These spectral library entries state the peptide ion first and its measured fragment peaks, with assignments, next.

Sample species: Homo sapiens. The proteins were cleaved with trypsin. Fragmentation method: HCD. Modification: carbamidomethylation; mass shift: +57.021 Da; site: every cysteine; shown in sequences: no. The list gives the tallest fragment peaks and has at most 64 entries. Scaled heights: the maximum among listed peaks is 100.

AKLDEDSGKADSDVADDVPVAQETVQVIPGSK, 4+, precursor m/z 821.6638
1. 101.072; 5 "imm Q"
2. 129.103; 10 "y1-H2O"
3. 147.113; 3 "y1"
4. 169.134; 8 "int VP-CO"
5. 173.129; 2
6. 197.129; 12 "int VP"
7. 200.104; 6 "int AQ"
8. 200.140; 5 "b2"
9. 228.135; 8 "int VQ"
10. 234.146; 4 "y2"
11. 242.114; 4 "int PGS"
12. 258.109; 4 "int QE"
13. 268.167; 8 "int PVA"
14. 291.167; 6 "y3"
15. 302.100; 3 "int ADD"
16. 329.146; 4 "int AQE"
17. 341.146; 4
18. 370.209; 5 "y4-H2O"
19. 388.221; 100 "y4"
20. 396.226; 8 "int PVAQ"
21. 401.168; 3 "int DVAD"
22. 428.254; 4 "b4"
23. 501.305; 15 "y5"
24. 525.270; 4 "int PVAQE"
25. 600.374; 10 "y6"
26. 608.307; 5
27. 626.316; 3 "int PVAQET"
28. 666.801; 4 "b13²⁺"
29. 672.320; 3 "b6"
30. 711.406; 5 "y7-NH3"
31. 716.337; 7 "b14²⁺"
32. 726.912; 5 "y14²⁺"
33. 728.432; 20 "y7"
34. 751.857; 4 "b15²⁺"
35. 786.370; 4
36. 809.369; 4 "b16²⁺"
37. 814.046; 3
38. 823.441; 4
39. 827.506; 9 "y8"
40. 853.440; 3
41. 857.869; 3 "b17-H2O²⁺"
42. 866.884; 31 "b17²⁺"
43. 893.932; 3
44. 902.417; 6
45. 907.408; 5 "b18-H2O²⁺"
46. 916.416; 40 "b18²⁺"
47. 928.552; 14 "y9"
48. 952.520; 4
49. 964.939; 3 "b19²⁺"
50. 1014.477; 10 "b20²⁺"
51. 1049.996; 7 "b21²⁺"
52. 1057.594; 8 "y10"
53. 1114.024; 3 "b22²⁺"
54. 1114.531; 5 "b22²⁺ M+1"
55. 1168.643; 3
56. 1179.041; 3
57. 1185.650; 4 "y11"
58. 1220.054; 4 "b24-H2O²⁺"
59. 1220.570; 5 "b24-NH3²⁺"
60. 1256.686; 3 "y12"
61. 1257.708; 4
62. 1270.087; 2 "b25-NH3²⁺"
63. 1343.644; 4
64. 1831.838; 4 "b18"
Certainty: high, 99%

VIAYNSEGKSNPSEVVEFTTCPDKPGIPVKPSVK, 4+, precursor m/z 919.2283
1. 120.080; 14 "imm F"
2. 129.102; 26 "y1-H2O"
3. 136.075; 13 "imm Y"
4. 175.119; 20
5. 185.165; 83 "a2"
6. 186.123; 7 "int GK"
7. 207.112; 12
8. 213.159; 59 "b2"
9. 284.196; 36 "b3"
10. 314.134; 7 "int PSE"
11. 325.222; 9 "int PVK"
12. 341.181; 21 "int PDK"
13. 344.134; 16
14. 412.255; 7 "y4-H2O"
15. 413.201; 7 "int PSEV"
16. 419.263; 7
17. 430.265; 67 "y4"
18. 457.217; 7
19. 486.291; 9
20. 501.210; 7 "int CPDK"
21. 558.359; 14 "y5"
22. 575.368; 8 "y11²⁺"
23. 608.337; 19 "int PDKPGI"
24. 623.377; 7
25. 623.881; 28 "y12-H2O²⁺"
26. 624.381; 34 "y12-H2O²⁺ M+1"
27. 632.884; 12 "y12²⁺"
28. 633.388; 16 "y12²⁺ M+1"
29. 681.411; 10 "y13²⁺"
30. 728.889; 8
31. 754.480; 42 "y7"
32. 761.424; 12 "y14²⁺"
33. 811.950; 10 "y15²⁺"
34. 812.454; 11 "y15²⁺ M+1"
35. 831.974; 10
36. 862.472; 17 "y16²⁺"
37. 876.427; 12
38. 887.921; 12
39. 897.453; 8
40. 898.409; 7
41. 901.512; 11
42. 902.402; 7
43. 910.024; 100
44. 936.007; 14 "y17²⁺"
45. 951.406; 7
46. 957.530; 8
47. 1000.530; 16 "y18²⁺"
48. 1021.638; 36 "y10"
49. 1050.060; 22 "y19²⁺"
50. 1077.215; 11
51. 1116.598; 7
52. 1149.238; 7
53. 1149.723; 7 "y11"
54. 1154.578; 10 "y32³⁺"
55. 1155.477; 8
56. 1163.568; 8 "b11"
57. 1256.165; 11 "y23²⁺"
58. 1318.623; 9
59. 1356.696; 9 "y25²⁺"
60. 1361.813; 23 "y13"
61. 1382.625; 12
62. 1495.704; 9
63. 1521.818; 8
64. 1662.937; 13
Certainty: high, 99%

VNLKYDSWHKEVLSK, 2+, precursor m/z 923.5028
1. 126.056; 11
2. 127.040; 62
3. 129.103; 62 "y1-H2O"
4. 136.076; 11 "imm Y"
5. 138.056; 54
6. 145.050; 72
7. 163.061; 80
8. 168.067; 23
9. 193.098; 10
10. 204.088; 45
11. 214.120; 100 "b2"
12. 221.095; 10
13. 234.146; 40 "y2"
14. 237.124; 36
15. 242.188; 28
16. 292.131; 11
17. 327.203; 37 "b3"
18. 347.231; 30 "y3"
19. 446.302; 18 "y4"
20. 575.339; 11 "y5"
21. 618.364; 20 "b5"
22. 700.866; 9
23. 701.383; 26
24. 703.440; 10 "y6"
25. 705.410; 45
26. 709.400; 37
27. 733.395; 23 "b6"
28. 750.390; 19 "b12²⁺"
29. 760.400; 31 "y12²⁺"
30. 807.430; 27
31. 807.937; 37 "y13-H2O²⁺"
32. 816.942; 19 "y13²⁺"
33. 817.436; 20
34. 840.496; 9 "y7"
35. 850.453; 21 "b14²⁺"
36. 851.437; 10
37. 859.949; 11
38. 874.470; 11
39. 880.462; 10
40. 911.051; 8
41. 914.492; 26 "prec-H2O²⁺"
42. 921.033; 11
43. 925.462; 23
44. 1012.087; 57
45. 1051.424; 23
46. 1113.625; 39 "y9"
47. 1114.628; 43 "y9 M+1"
48. 1194.677; 8
49. 1195.657; 20
50. 1216.684; 21
51. 1228.644; 20 "y10"
52. 1229.633; 25
53. 1276.183; 19
54. 1354.585; 46
55. 1360.611; 29
56. 1364.593; 31
57. 1389.615; 10
58. 1390.617; 10
59. 1391.677; 48 "y11"
60. 1392.698; 50
61. 1401.708; 8
62. 1499.763; 9 "b12"
63. 1500.774; 10 "b12 M+1"
64. 1612.855; 9 "b13"
Certainty: high, 99%